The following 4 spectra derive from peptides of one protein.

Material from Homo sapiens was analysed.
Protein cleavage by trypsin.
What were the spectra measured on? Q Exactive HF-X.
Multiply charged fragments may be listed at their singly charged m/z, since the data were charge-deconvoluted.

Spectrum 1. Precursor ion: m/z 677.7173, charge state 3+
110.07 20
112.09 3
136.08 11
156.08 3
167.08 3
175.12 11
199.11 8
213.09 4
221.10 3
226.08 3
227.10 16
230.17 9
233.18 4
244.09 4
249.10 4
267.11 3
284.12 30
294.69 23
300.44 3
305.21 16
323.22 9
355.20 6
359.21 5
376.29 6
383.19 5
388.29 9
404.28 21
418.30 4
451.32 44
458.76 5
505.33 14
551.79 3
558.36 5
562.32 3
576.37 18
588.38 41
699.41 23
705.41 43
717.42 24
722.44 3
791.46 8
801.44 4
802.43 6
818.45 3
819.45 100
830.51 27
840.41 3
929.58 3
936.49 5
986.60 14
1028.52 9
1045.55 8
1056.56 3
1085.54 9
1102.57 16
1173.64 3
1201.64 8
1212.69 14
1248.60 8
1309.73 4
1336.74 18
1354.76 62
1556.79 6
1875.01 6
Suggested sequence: (tmtpro)-VTAENPEGVIEHK(tmtpro), 99%
Peak labels:
819.45 b(5)+
451.32 y(1)+
705.41 b(4)+
588.38 y(2)+
284.12 internal PEG
830.51 y(4)+
717.42 y(3)+
294.69 y(2)++
699.41 y(3)-H2O+
404.28 b(1)+
110.07 Imm-H
576.37 b(3)+
227.10 internal PE
1102.57 b(8)+
305.21 intact tag
986.60 y(6)+
505.33 b(2)+
1212.69 y(8)+
1085.54 b(8)-NH3+
1028.52 b(7)-NH3+
199.11 internal PE-CO
791.46 a(5)+
1201.64 b(9)+
1045.55 b(7)+
802.43 b(5)-NH3+
376.29 a(1)+
383.19 internal PEGV
359.21 y(3)++
558.36 b(3)-H2O+
249.10 internal EH-H2O
244.09 internal EN
801.44 b(5)-H2O+
267.11 internal EH
1173.64 a(9)+
929.58 y(5)+
226.08 internal EN-H2O

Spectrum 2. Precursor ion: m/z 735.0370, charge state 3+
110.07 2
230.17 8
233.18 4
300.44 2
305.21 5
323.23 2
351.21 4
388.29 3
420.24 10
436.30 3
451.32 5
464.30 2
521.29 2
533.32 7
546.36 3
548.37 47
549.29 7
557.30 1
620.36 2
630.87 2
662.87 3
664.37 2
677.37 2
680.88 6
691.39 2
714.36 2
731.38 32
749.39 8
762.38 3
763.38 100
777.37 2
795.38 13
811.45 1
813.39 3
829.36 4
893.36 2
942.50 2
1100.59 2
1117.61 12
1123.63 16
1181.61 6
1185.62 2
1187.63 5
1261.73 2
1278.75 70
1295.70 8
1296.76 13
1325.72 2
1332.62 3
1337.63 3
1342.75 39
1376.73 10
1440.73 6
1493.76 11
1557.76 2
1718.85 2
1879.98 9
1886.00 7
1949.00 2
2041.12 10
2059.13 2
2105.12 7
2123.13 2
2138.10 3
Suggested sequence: (tmtpro)-DEVDPPRIS(ph)M(ox)DPK(tmtpro), 99%
Peak labels:
763.38 b(4)+
548.37 y(2)+
1342.75 y(9)-H3PO4+
1376.73 y(9)-CH4SO+
420.24 b(1)+
1295.70 b(9)-H3PO4+
549.29 b(2)+
1440.73 y(9)+
305.21 intact tag
451.32 y(1)+
351.21 internal PPR
1557.76 b(11)-H3PO4+
464.30 internal PPRI
620.36 a(3)+
521.29 a(2)+
557.30 b(7)++

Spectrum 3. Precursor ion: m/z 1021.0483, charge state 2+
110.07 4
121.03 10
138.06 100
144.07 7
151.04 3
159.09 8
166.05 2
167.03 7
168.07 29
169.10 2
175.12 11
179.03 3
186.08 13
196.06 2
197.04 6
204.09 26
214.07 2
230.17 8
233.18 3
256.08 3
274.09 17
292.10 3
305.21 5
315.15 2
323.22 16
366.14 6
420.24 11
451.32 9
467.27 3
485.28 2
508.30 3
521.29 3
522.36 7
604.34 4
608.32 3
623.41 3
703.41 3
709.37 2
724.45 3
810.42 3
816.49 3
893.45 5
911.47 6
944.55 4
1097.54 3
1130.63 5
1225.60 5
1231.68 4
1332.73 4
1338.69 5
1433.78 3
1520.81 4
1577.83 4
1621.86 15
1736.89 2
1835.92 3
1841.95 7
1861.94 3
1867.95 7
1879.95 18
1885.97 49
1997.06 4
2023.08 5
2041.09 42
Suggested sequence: (tmtpro)-DTSTTTWQIVSATVAR, 99%
Peak labels:
2041.09 p+
1621.86 y(15)+
175.12 y(1)+
420.24 b(1)+
159.09 Imm-W
911.47 b(6)+
305.21 intact tag
893.45 b(6)-H2O+
1338.69 b(9)+
1130.63 y(10)+
1225.60 b(8)+
1520.81 y(14)+
1332.73 y(12)+
1231.68 y(11)+
604.34 y(6)+
944.55 y(9)+
703.41 y(7)+
816.49 y(8)+
1433.78 y(13)+
521.29 b(2)+
1097.54 b(7)+
608.32 b(3)+
810.42 b(5)+
709.37 b(4)+

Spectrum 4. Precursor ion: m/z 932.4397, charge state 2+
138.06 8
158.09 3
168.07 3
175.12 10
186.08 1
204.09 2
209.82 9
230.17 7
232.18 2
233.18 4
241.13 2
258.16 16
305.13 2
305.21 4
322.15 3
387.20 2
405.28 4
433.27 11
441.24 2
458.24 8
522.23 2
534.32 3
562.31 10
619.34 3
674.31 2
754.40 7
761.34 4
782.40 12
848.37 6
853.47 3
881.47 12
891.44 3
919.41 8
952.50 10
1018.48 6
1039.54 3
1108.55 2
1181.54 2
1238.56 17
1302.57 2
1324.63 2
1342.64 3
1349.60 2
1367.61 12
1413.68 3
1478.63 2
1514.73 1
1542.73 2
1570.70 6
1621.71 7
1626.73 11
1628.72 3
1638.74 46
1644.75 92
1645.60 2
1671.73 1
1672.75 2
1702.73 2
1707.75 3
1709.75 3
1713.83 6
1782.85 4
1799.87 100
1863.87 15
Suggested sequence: (tmtpro)-QEGYVASSSEAEM(ox)R, 99%
Peak labels:
1238.56 y(12)-CH4SO+
258.16 y(2)-CH4SO+
1863.87 p+
1367.61 y(13)-CH4SO+
881.47 b(5)+
782.40 b(4)+
433.27 b(1)+
175.12 y(1)+
562.31 b(2)+
952.50 b(6)+
458.24 y(4)-CH4SO+
919.41 y(9)-CH4SO+
754.40 a(4)+
848.37 y(8)-CH4SO+
1018.48 y(10)-CH4SO+
405.28 a(1)+
761.34 y(7)-CH4SO+
305.21 intact tag
619.34 b(3)+
322.15 y(2)+
1413.68 b(11)+
853.47 a(5)+
1342.64 b(10)+
534.32 a(2)+
1039.54 b(7)+
158.09 y(1)-NH3+
1542.73 b(12)+
1181.54 y(11)-CH4SO+
1302.57 y(12)+
305.13 y(2)-NH3+
522.23 y(4)+
674.31 y(6)-CH4SO+
387.20 y(3)-CH4SO+
1324.63 b(10)-H2O+
1108.55 b(8)-H2O+
1514.73 a(12)+

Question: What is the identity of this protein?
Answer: Titin (TTN, Q8WZ42).